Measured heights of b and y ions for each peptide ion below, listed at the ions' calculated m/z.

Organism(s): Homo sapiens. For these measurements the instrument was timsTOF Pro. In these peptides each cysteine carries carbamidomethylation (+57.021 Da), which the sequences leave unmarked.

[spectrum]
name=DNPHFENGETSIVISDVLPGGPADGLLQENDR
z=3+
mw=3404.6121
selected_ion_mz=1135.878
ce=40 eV
|| ProductMz || Intensity || Annotation ||
|| 404.189 || 45 || y3+ ||
|| 533.231 || 135 || y4+ ||
|| 571.231 || 339 || b10++ ||
|| 614.302 || 270 || y11++ ||
|| 661.290 || 73 || y5+ ||
|| 719.850 || 999 || y14++ ||
|| 720.823 || 332 || b13++ ||
|| 774.374 || 401 || y6+ ||
|| 776.392 || 270 || y15++ ||
|| 777.365 || 353 || b14++ ||
|| 854.343 || 169 || b7+ ||
|| 878.395 || 695 || b16++ ||
|| 926.955 || 508 || y18++ ||
|| 927.929 || 681 || b17++ ||
|| 944.480 || 76 || y8+ ||
|| 984.471 || 290 || b18++ ||
|| 1090.019 || 394 || b21++ ||
|| 1138.545 || 318 || b22++ ||
|| 1141.454 || 228 || b10+ ||
|| 1284.618 || 211 || y12+ ||
|| 1316.630 || 259 || b26++ ||
|| 1438.692 || 370 || y14+ ||
|| 1440.639 || 173 || b13+ ||

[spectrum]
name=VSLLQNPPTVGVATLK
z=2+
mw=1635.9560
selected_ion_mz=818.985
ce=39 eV
|| ProductMz || Intensity || Annotation ||
|| 300.192 || 891 || b3+ ||
|| 361.245 || 607 || y3+ ||
|| 413.276 || 579 || b4+ ||
|| 432.282 || 585 || y4+ ||
|| 541.334 || 522 || b5+ ||
|| 588.372 || 488 || y6+ ||
|| 655.377 || 766 || b6+ ||
|| 687.440 || 414 || y7+ ||
|| 752.430 || 562 || b7+ ||
|| 885.540 || 318 || y9+ ||
|| 982.593 || 999 || y10+ ||
|| 1096.636 || 307 || y11+ ||
|| 1224.695 || 148 || y12+ ||
|| 1276.726 || 284 || b13+ ||

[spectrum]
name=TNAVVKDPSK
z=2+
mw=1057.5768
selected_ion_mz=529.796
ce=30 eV
|| ProductMz || Intensity || Annotation ||
|| 216.098 || 101 || b2+ ||
|| 287.135 || 484 || b3+ ||
|| 331.198 || 516 || y3+ ||
|| 386.203 || 627 || b4+ ||
|| 446.225 || 648 || y4+ ||
|| 574.320 || 999 || y5+ ||
|| 673.388 || 489 || y6+ ||
|| 728.394 || 122 || b7+ ||
|| 772.456 || 414 || y7+ ||
|| 843.493 || 617 || y8+ ||

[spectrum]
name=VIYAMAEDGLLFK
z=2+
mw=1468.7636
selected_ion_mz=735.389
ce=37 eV
|| ProductMz || Intensity || Annotation ||
|| 376.223 || 892 || b3+ ||
|| 407.265 || 830 || y3+ ||
|| 577.371 || 812 || y5+ ||
|| 692.398 || 999 || y6+ ||
|| 821.440 || 464 || y7+ ||
|| 892.477 || 651 || y8+ ||
|| 1023.518 || 562 || y9+ ||
|| 1094.555 || 749 || y10+ ||
|| 1257.618 || 80 || y11+ ||

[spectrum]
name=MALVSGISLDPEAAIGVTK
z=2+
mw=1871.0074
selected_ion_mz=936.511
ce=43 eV
|| ProductMz || Intensity || Annotation ||
|| 203.085 || 681 || b2+ ||
|| 316.169 || 767 || b3+ ||
|| 404.250 || 490 || y4+ ||
|| 415.237 || 688 || b4+ ||
|| 502.269 || 999 || b5+ ||
|| 517.334 || 569 || y5+ ||
|| 559.291 || 628 || b6+ ||
|| 588.372 || 642 || y6+ ||
|| 659.409 || 139 || y7+ ||
|| 672.375 || 906 || b7+ ||
|| 759.407 || 748 || b8+ ||
|| 788.451 || 562 || y8+ ||
|| 872.491 || 615 || b9+ ||
|| 885.504 || 443 || y9+ ||
|| 987.518 || 648 || b10+ ||
|| 1000.531 || 622 || y10+ ||
|| 1113.615 || 483 || y11+ ||
|| 1200.647 || 430 || y12+ ||
|| 1313.731 || 430 || y13+ ||
|| 1370.753 || 496 || y14+ ||
|| 1457.785 || 179 || y15+ ||
|| 1556.853 || 278 || y16+ ||

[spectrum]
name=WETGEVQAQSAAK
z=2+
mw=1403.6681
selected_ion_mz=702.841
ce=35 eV
|| ProductMz || Intensity || Annotation ||
|| 289.187 || 743 || y3+ ||
|| 316.129 || 596 || b2+ ||
|| 376.219 || 170 || y4+ ||
|| 417.177 || 999 || b3+ ||
|| 474.198 || 635 || b4+ ||
|| 504.278 || 534 || y5+ ||
|| 575.315 || 380 || y6+ ||
|| 603.241 || 728 || b5+ ||
|| 702.309 || 581 || b6+ ||
|| 703.373 || 790 || y7+ ||
|| 802.442 || 519 || y8+ ||
|| 931.484 || 480 || y9+ ||
|| 988.506 || 983 || y10+ ||
|| 1029.464 || 395 || b9+ ||
|| 1089.553 || 496 || y11+ ||
|| 1187.533 || 209 || b11+ ||
|| 1218.596 || 798 || y12+ ||